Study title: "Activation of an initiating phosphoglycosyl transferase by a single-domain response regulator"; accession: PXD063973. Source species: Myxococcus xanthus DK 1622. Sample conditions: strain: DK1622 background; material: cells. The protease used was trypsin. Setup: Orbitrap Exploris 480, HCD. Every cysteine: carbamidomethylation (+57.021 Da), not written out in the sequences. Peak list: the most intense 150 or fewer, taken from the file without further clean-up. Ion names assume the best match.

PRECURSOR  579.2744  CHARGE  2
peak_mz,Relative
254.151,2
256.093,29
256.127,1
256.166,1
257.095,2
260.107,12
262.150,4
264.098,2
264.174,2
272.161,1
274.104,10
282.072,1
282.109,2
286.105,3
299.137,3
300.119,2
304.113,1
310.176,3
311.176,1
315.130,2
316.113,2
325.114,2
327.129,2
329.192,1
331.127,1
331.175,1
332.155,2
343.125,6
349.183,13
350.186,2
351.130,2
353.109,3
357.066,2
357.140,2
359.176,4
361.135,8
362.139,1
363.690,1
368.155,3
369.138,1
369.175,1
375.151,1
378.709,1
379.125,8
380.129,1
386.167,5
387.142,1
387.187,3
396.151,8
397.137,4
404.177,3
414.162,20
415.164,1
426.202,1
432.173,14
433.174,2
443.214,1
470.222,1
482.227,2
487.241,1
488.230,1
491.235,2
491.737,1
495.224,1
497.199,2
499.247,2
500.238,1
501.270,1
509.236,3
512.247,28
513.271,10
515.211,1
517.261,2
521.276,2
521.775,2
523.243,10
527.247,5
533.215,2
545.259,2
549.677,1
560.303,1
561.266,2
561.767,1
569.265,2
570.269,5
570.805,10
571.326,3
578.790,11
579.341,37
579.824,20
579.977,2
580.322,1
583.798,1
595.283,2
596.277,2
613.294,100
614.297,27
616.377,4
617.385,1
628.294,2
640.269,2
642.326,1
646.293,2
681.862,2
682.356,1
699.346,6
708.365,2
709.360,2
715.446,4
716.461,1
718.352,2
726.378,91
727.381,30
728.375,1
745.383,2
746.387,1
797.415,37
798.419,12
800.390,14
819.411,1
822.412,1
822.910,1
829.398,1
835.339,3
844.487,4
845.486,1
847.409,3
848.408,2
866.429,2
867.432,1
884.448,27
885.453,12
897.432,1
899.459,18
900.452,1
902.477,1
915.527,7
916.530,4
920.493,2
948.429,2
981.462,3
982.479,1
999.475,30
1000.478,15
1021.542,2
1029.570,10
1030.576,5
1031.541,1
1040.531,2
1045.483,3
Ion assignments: 262.150 (y2 +SR), 349.183 (y3 +S), 512.247 (y4 +Y), 613.294 (y5 +T), 726.378 (y6 +I), 363.690 (y6++), 797.415 (y7 +A), 884.448 (y8 +S), 999.475 (y9 +D), 500.238 (y9++), 274.104 (b3 +GTD), 361.135 (b4 +S), 432.173 (b5 +A), 545.259 (b6 +I), 331.175 (y3-H2O), 332.155 (y3-NH3), 495.224 (y4-NH3), 595.283 (y5-H2O), 708.365 (y6-H2O), 866.429 (y8-H2O), 981.462 (y9-H2O), 491.235 (y9-H2O++), 256.093 (b3-H2O), 343.125 (b4-H2O), 414.162 (b5-H2O), 527.247 (b6-H2O), 628.294 (b7-H2O), 404.177 (a5), 517.261 (a6), 570.269 (p-H2O++), 254.151 (internal SAI-H2O), 272.161 (internal SAI), 286.105 (internal TDS-H2O), 304.113 (internal TDS), 375.151 (internal TDSA), 387.187 (internal DSAI), 257.095 (b3-H2O isotope), 350.186 (y3 isotope), 362.139 (b4 isotope), 415.164 (b5-H2O isotope), 433.174 (b5 isotope), 491.737 (y9-H2O++ isotope), 614.297 (y5 isotope), 727.381 (y6 isotope), 798.419 (y7 isotope), 867.432 (y8-H2O isotope), 885.453 (y8 isotope), 1000.478 (y9 isotope)
Peptide: GTDSAITYSSR
Probability: 99%
Modified residues: none
Molecular formula: C47H76N14O20
Calculated mass: 1156.5360 Da
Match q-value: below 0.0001
Order not fixed by the main ion series: G1-T2, S10-R11
Probably co-isolated: IPLNESQDDK/2 at m/z 579.79, with 835.339 (y7), 897.432 (b8), 948.429 (y8), 1045.483 (y9)